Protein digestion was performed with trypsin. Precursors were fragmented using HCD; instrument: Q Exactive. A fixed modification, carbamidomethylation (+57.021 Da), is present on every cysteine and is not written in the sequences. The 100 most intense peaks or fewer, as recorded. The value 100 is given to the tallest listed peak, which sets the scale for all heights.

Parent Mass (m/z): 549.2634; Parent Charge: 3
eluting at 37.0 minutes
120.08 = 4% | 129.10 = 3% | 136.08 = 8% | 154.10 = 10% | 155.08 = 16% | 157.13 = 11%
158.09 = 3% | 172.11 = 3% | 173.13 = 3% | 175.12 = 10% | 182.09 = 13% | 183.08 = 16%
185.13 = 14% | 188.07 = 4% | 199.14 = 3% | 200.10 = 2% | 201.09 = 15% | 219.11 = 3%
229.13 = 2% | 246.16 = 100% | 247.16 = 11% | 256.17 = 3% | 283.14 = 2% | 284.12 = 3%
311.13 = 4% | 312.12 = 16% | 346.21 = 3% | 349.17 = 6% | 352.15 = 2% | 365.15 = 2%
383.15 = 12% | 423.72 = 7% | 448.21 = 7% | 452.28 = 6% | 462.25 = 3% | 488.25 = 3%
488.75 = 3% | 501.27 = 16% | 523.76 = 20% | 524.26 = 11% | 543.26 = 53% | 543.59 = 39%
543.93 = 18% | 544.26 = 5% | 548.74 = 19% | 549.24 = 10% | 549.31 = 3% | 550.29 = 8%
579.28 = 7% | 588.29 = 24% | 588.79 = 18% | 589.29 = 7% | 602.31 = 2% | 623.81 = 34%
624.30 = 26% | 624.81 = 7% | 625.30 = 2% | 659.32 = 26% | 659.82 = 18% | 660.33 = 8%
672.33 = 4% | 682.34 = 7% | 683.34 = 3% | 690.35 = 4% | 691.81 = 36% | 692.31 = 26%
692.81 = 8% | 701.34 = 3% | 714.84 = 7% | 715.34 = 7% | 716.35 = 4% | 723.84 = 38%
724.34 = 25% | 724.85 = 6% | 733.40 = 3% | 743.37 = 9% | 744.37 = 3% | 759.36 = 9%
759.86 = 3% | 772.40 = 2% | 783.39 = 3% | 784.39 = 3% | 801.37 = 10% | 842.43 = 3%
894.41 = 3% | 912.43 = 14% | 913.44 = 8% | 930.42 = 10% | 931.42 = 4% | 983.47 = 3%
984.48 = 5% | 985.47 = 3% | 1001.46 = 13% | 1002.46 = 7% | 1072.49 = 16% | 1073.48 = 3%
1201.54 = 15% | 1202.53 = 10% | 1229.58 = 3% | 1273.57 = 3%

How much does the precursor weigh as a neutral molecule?
Subtract 1.00728 from the m/z and multiply the result by 3: 1644.768 Da.

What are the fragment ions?
158.09 y1-NH3+ | 172.11 a2+ | 175.12 y1+ | 182.09 b2-H2O+ | 183.08 b2-NH3+ | 200.10 b2+ | 201.09 int(AE) | 229.13 y2-NH3+ | 246.16 y2+ | 247.16 y2+ isotope | 311.13 b3-H2O+ | 312.12 b3-NH3+ | 383.15 b4-NH3+ | 423.72 y7++ | 448.21 y4+ | 488.25 y8++ | 488.75 y8++ isotope | 523.76 y9++ | 524.26 y9++ isotope | 543.26 precursor-H2O+++ | 543.59 precursor-H2O+++ isotope | 543.93 precursor-H2O+++ 2nd isotope | 544.26 precursor-H2O+++ 3rd isotope | 579.28 y10-H2O++ | 588.29 y10++ | 588.79 y10++ isotope | 589.29 y10++ 2nd isotope | 623.81 y11++ | 624.30 y11++ isotope | 624.81 y11++ 2nd isotope | 625.30 y11++ 3rd isotope | 659.32 y12++ | 659.82 y12++ isotope | 660.33 y12++ 2nd isotope | 672.33 y6-H2O+ | 690.35 y6+ | 691.81 b13-H2O++ | 692.31 b13-H2O++ isotope | 692.81 b13-H2O++ 2nd isotope | 714.84 y13-H2O++ | 715.34 y13-H2O++ isotope | 723.84 y13++ | 724.34 y13++ isotope | 724.85 y13++ 2nd isotope | 759.36 y14++ | 759.86 y14++ isotope | 1229.58 y11-NH3+

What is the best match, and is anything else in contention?
QAEAAEAERLESDAR, probability 0.99

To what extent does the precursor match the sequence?
Against the calculated m/z of 549.2641, the error is -1.2 ppm.

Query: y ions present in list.
y1, y2, y4, y6, y7, y8, y9, y10, y11, y12, y13 and y14.

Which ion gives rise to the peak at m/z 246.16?
That peak, m/z 246.16, is y2+: the last 2 residues (AR), charge 1+.